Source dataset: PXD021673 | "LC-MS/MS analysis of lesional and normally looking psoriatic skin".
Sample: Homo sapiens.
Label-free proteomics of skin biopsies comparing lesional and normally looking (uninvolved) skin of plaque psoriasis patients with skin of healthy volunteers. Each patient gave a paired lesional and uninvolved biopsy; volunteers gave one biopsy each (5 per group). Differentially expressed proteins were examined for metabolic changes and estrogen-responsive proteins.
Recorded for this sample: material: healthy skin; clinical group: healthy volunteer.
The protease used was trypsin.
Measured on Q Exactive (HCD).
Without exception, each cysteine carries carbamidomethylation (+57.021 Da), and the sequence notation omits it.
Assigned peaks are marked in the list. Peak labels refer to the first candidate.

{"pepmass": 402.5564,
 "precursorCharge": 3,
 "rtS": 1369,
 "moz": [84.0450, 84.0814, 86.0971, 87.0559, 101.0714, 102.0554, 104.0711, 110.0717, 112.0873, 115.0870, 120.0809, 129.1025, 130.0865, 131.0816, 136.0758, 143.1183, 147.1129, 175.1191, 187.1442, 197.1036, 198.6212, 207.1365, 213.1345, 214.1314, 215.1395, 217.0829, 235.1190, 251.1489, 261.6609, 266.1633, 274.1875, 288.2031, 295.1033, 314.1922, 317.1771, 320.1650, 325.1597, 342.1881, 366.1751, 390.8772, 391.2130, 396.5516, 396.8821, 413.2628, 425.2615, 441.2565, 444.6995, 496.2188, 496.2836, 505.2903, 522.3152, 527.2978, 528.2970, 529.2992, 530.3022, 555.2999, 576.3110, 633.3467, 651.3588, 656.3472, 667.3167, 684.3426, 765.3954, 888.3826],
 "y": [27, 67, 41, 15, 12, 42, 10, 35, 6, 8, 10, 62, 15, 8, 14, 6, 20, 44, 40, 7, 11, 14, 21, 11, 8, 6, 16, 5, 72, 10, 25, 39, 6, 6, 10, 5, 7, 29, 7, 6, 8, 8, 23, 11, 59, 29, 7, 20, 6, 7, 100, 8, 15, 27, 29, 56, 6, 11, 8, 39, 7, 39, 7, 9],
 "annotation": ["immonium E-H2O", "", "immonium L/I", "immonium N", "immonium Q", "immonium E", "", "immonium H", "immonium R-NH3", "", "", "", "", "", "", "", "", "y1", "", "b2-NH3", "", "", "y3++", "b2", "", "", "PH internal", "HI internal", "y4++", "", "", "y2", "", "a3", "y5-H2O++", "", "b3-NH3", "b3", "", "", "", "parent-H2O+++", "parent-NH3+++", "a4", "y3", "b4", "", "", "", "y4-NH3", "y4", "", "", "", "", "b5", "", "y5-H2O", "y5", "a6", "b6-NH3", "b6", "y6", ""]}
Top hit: GRQVNEPHIR (prob. 99%)
Mods: none
Chemical formula: C50H84N20O15
Calculated monoisotopic mass: 1204.6425 Da
Explained intensity: 63%
Observed mass: 1204.647 Da
Order not fixed by the main ion series: G1-R2